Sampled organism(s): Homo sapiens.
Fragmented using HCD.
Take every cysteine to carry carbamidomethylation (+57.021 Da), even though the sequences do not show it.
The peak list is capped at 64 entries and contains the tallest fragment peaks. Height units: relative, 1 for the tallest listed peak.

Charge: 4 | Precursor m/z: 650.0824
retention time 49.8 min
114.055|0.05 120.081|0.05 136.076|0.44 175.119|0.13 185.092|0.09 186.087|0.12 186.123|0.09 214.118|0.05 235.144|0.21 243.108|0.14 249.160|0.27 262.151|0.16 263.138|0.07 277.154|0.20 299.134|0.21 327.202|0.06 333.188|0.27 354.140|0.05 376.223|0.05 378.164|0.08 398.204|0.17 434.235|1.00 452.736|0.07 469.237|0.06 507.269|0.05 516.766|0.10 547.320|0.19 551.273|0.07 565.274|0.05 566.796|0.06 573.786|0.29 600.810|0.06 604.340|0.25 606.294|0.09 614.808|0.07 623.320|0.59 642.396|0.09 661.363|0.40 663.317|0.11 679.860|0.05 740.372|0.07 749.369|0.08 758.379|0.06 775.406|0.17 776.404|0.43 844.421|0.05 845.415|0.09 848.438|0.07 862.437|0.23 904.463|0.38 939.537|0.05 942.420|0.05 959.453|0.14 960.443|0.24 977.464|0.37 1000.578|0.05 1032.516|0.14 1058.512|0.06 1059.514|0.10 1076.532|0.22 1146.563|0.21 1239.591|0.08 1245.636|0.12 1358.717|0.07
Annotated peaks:
175.119	y1 +R
262.151	y2 +S
333.188	y3 +A
434.235	y4 +T
547.320	y5 +L
604.340	y6 +G
661.363	y7 +G
775.406	y8 +N
862.437	y9 +S
977.464	y10 +D
1076.532	y11 +V
1239.591	y12 +Y
114.055	b1 +[Acetyl]-A
185.092	b2 +A
299.134	b3 +N
398.204	b4 +V
469.237	b5 +A
606.294	b6 +H
663.317	b7 +G
776.404	b8 +L
904.463	b9 +Q
452.736	b9^2+
1032.516	b10 +Q
516.766	b10^2+
1146.563	b11 +N
573.786	b11^2+
1245.636	b12 +V
623.320	b12^2+
1358.717	b13 +L
679.860	b13^2+
758.379	y8-17
844.421	y9-18
845.415	y9-17
959.453	y10-18
960.443	y10-17
1058.512	y11-18
1059.514	y11-17
565.274	b11-17^2+
614.808	b12-17^2+
186.087	internal AN
186.123	internal NV-28
214.118	internal NV
235.144	internal YV-28
243.108	internal QN
249.160	internal LY-28
263.138	internal YV
277.154	internal LY
327.202	internal NVL
376.223	internal VLY
378.164	internal YVD
136.076	imm Y
Peptide: [Acetyl]-AANVAHGLQQNVLYVDSNGGLTASR
Match probability: 0.99
Alternatives: none
Modified residues: acetylation on the N-terminus
Molecular formula: C110H177N35O38
Theoretical neutral mass: 2596.2994 Da
Precursor mass error: +0.4 ppm
Protein: DNA repair protein RAD51 homolog 4 (RAD51D, O75771)
Position in protein: 121-145
Order not fixed by the main ion series: none